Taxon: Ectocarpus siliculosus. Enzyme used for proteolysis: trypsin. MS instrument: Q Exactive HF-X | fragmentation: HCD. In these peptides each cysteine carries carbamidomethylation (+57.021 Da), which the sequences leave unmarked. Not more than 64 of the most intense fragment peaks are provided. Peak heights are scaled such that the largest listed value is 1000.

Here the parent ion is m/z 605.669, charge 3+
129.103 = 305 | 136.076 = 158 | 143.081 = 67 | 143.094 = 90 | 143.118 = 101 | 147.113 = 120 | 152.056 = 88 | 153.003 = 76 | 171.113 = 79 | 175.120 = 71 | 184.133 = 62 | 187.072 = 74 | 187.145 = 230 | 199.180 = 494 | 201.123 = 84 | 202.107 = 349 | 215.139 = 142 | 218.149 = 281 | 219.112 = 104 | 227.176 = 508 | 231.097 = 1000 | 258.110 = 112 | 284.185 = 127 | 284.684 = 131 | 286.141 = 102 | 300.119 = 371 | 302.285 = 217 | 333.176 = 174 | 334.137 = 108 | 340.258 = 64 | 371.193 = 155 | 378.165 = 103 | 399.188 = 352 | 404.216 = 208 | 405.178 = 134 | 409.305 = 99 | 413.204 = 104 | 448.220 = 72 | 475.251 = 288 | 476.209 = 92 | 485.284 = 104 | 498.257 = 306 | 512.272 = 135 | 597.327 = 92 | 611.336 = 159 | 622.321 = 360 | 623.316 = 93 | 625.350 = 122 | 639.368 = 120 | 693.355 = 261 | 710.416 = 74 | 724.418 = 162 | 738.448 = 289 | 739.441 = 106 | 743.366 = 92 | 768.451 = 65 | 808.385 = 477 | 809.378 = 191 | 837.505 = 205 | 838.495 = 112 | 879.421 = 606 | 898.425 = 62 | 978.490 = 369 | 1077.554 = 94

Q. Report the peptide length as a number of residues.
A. The peptide has 18 residues.

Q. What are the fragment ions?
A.
147.113 y1 +K
218.149 y2 +A
333.176 y3 +D
404.216 y4 +A
475.251 y5 +A
622.321 y6 +F
693.355 y7 +A
808.385 y8 +D
879.421 y9 +A
978.490 y10 +V
1077.554 y11 +V
227.176 b2 +II
340.258 b3 +L
639.368 b6 +PSD
738.448 b7 +V
837.505 b8 +V
129.103 y1-H2O
201.123 y2-NH3
199.180 a2
143.081 internal AA
143.118 internal VA-CO
171.113 internal VA
187.072 internal AD
219.112 internal AF
258.110 internal ADA
286.141 internal VAD
300.119 internal PSD
334.137 internal DAF
399.188 internal PSDV
405.178 internal ADAF
413.204 internal LPSD
498.257 internal PSDVV
597.327 internal PSDVVV

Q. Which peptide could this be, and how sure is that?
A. IILPSDVVVADAFAADAK
ID confidence: 0.99

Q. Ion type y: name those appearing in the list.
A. y1, y2, y3, y4, y5, y6, y7, y8, y9, y10 and y11.

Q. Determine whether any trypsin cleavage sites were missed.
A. Zero missed sites.

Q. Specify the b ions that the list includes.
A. b2, b3, b6, b7 and b8.